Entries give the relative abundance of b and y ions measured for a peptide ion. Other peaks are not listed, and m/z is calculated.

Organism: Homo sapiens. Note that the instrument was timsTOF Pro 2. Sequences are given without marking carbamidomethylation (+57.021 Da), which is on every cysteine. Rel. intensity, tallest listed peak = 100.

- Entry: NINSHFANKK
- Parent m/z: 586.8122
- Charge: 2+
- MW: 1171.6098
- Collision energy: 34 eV
Ion m/z,relative abundance,Annotation
228.134,100.0,b2+
566.268,68.6,b5+
744.415,32.6,y6+
831.447,66.3,y7+
945.490,43.0,y8+

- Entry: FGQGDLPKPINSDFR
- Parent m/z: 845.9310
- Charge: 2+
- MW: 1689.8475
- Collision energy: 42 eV
Ion m/z,relative abundance,Annotation
322.187,44.7,y2+
390.177,34.1,b4+
505.204,45.3,b5+
524.246,54.7,y4+
618.288,37.1,b6+
638.289,38.8,y5+
843.436,14.1,b8+
848.426,100.0,y7+
976.521,28.8,y8+
1053.573,21.2,b10+
1073.574,24.1,y9+
1186.658,27.6,y10+
1301.685,27.6,y11+
1358.706,24.1,y12+
1369.675,28.2,b13+

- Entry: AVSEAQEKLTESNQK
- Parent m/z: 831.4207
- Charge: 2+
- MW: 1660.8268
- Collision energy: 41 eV
Ion m/z,relative abundance,Annotation
387.187,55.4,b4+
389.214,50.3,y3+
476.246,41.8,y4+
586.283,27.1,b6+
605.289,46.3,y5+
706.337,24.9,y6+
715.326,100.0,b7+
819.421,31.6,y7+
843.421,40.7,b8+
947.516,33.3,y8+
956.505,24.9,b9+
1057.552,53.7,b10+
1076.558,27.7,y9+
1186.595,40.1,b11+
1204.617,53.1,y10+
1273.627,21.5,b12+
1275.654,30.5,y11+